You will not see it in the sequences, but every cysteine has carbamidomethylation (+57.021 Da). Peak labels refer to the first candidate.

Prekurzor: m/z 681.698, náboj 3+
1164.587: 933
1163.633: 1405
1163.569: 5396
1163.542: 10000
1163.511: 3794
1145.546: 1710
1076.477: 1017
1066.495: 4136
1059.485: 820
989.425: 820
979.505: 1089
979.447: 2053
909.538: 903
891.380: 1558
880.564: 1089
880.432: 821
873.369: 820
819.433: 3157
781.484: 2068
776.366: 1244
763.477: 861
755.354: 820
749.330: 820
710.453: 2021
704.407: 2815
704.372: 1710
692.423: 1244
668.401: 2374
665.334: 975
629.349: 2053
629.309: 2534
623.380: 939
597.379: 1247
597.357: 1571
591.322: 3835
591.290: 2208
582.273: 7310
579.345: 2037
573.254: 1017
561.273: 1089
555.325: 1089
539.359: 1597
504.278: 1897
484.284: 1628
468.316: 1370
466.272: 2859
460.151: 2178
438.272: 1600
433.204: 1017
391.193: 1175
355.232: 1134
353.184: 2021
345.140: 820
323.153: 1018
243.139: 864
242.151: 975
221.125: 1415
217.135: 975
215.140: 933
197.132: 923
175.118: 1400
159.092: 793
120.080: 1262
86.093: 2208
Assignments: 175.118 y1 +R; 391.193 y3 +TD; 504.278 y4 +L; 704.407 y6 +IS; 819.433 y7 +D; 979.447 y8 +C; 1066.495 y9 +S; 1163.542 y10 +P; 582.273 y10²⁺; 484.284 b5; 597.357 b6 +L; 710.453 b7 +L; 781.484 b8 +A; 880.564 b9 +V; 1145.546 y10-H2O; 353.184 b4-H2O; 466.272 b5-H2O; 579.345 b6-H2O; 692.423 b7-H2O; 763.477 b8-H2O; 215.140 a2; 242.151 internal-IAG; 460.151 internal-PSCD; 86.093 immonium L/I
Proposed sequence: EIAGLLLAVPSCDISLTDR (0.99)
PTMs: only the fixed ones
Formula: C88H151N23O30S
Monoisotopic mass: 2042.0718 Da
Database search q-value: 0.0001
Organism: Homo sapiens
Precursor neutral mass: 2042.072 Da
Residues the ladder does not order: E1-L5, I14-S15, T17-D18

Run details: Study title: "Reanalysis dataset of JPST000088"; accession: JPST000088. In terms of species, the sample is from Homo sapiens. Raw data were re-searched with three search engines and a combined score under target-decoy FDR control. Runs are repeated analyses of the same fibroblast line, with no experimental groups. Peptides were produced with trypsin as the protease. Instrument | TripleTOF 5600.